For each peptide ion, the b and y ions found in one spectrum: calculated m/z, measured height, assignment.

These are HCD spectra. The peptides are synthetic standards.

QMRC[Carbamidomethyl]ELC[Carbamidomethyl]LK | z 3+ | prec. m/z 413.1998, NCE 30
420.228;100 y3
147.113;71 y1
260.197;45 y2
533.312;43 y4
555.267;25 y8++
489.747;24 y7++
546.243;15 b8++
416.207;13 b3
662.354;12 y5
409.686;4 b6++
705.281;4 b5
267.159;3 y4++
818.365;3 b6
822.385;3 y6

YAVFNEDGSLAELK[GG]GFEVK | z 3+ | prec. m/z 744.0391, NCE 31
235.108;100 b2
579.314;48 y5
821.452;26 y6
1134.615;25 y9
334.176;23 b3
948.971;22 y16++
1063.578;22 y8
934.536;19 y7
246.181;18 y2
875.436;16 y15++
147.113;12 y1
375.224;9 y3
818.415;9 y14++
1247.699;8 y10
998.505;7 y17++
1391.753;7 y12
467.771;6 y7++
753.894;6 y13++
1506.780;6 y13
522.292;5 y4
567.811;4 y9++
696.380;4 y12++
411.229;3 y6++
983.411;3 b9
1034.023;3 y18++
1334.731;3 y11
481.245;2 b4
532.293;2 y8++
595.287;2 b5
624.353;2 y10++
724.330;2 b6
1635.822;2 y14
667.869;1 y11++
839.357;1 b7
1096.495;1 b10
1167.532;1 b11

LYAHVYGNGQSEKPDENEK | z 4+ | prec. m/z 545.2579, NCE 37
731.321;100 y6
147.113;21 y1
797.853;21 y14++
519.241;20 y4
716.321;17 y13++
859.416;16 y7
485.251;14 b4
1075.490;14 y9
634.268;13 y5
610.947;12 y16+++
390.198;11 y3
847.387;11 y15++
430.211;10 y7++
538.249;10 y9++
630.789;9 y11++
276.155;8 y2
584.319;8 b5
277.155;7 b2
366.164;7 y6++
988.458;5 y8
687.810;4 y12++
747.382;4 b6
488.238;3 b9++
688.980;3 y18+++
804.404;3 b7
243.129;2 b4++
634.626;2 y17+++
634.959;2 b17+++
915.916;2 y16++
1260.570;2 y11
1431.635;2 y13
918.447;1 b8

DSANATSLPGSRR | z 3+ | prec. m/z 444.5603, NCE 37
572.326;100 y5
286.667;97 y5++
529.789;85 y10++
437.249;76 y8++
472.767;76 y9++
175.119;74 y1
565.307;49 y11++
386.725;46 y7++
203.066;42 b2
343.209;27 y6++
772.442;15 y7
475.274;11 y4
873.490;9 y8
685.410;7 y6
608.823;4 y12++
274.103;2 b3
388.146;2 b4
459.183;2 b5
944.527;1 y9

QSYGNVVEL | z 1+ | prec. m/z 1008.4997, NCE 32
550.226;100 b5
649.294;85 b6
216.098;54 b2
379.161;54 b3
748.362;38 b7
436.183;31 b4
877.405;31 b8
360.213;23 y3
261.145;15 y2